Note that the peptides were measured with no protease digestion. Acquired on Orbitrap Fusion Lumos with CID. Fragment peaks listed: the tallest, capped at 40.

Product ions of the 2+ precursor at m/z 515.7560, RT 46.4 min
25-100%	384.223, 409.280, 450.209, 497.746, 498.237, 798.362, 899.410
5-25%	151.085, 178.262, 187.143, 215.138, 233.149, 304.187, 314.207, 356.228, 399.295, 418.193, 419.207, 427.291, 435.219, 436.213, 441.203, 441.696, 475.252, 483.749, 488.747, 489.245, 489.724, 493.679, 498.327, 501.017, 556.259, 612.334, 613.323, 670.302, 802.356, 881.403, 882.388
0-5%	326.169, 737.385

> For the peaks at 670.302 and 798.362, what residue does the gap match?
The spacing of 128.060 matches glutamine (Q), whose residue mass is 128.059.

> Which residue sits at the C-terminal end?
Leucine or isoleucine (L/I).

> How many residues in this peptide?
9 residues in total.

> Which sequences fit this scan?
IPDTENQTL
Match confidence: 99%
Not ruled out: n/a

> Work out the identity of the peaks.
m/z 215.14: y(2)-H2O
m/z 233.15: y(2)
m/z 326.17: b(3)
m/z 475.25: y(4)
m/z 556.26: b(5)
m/z 670.30: b(6)
m/z 798.36: b(7)
m/z 802.36: y(7)-H2O
m/z 881.40: b(8)-H2O
m/z 882.39: b(8)-NH3
m/z 899.41: b(8)

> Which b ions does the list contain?
b3, b5, b6, b7 and b8.

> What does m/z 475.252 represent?
The peak at m/z 475.252 is assigned to y(4), which represents the last 4 residues (NQTL), charge 1+.

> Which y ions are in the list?
y2 and y4.